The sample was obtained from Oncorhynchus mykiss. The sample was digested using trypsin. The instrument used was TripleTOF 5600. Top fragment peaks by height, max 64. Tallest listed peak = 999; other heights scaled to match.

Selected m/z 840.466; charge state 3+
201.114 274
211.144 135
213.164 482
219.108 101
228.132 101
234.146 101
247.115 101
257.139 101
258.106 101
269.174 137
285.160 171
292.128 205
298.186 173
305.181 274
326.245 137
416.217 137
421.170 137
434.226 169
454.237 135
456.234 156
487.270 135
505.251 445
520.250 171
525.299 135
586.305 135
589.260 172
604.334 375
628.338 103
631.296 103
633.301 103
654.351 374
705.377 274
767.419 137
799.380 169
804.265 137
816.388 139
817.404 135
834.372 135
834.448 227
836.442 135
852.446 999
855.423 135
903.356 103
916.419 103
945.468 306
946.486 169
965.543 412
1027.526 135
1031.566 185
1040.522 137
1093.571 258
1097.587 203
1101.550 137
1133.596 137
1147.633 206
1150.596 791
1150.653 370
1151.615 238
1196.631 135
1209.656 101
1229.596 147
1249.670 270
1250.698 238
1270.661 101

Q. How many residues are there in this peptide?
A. Peptide length = 23 residues.

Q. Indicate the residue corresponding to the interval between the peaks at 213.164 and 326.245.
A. The gap equals 113.081 and corresponds to leucine or isoleucine (L/I), which has a residue mass of 113.084.

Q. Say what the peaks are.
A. 234.146 -> y2, 305.181 -> y3, 434.226 -> y4, 604.334 -> y6, 705.377 -> y7, 852.446 -> y8, 965.543 -> y9, 1093.571 -> y10, 1150.596 -> y11, 1249.670 -> y12, 1097.587 -> y20 2+, 213.164 -> b2, 326.245 -> b3, 416.217 -> y4-H2O, 1133.596 -> y11-NH3, 1040.522 -> y19-NH3 2+, 834.448 -> p-H2O 3+, 211.144 -> int LP, 292.128 -> int YQ, 421.170 -> int QEY, 654.351 -> int PISVQE

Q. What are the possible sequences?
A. VILPISVQEYQVGQLFTVAEASK
Assignment confidence: 99%
Close rivals: none

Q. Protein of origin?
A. Phosphatidylinositol transfer protein beta isoform (GSONMT00015996001, A0A060X6R5), residues 24 to 46.

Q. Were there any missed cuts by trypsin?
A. None.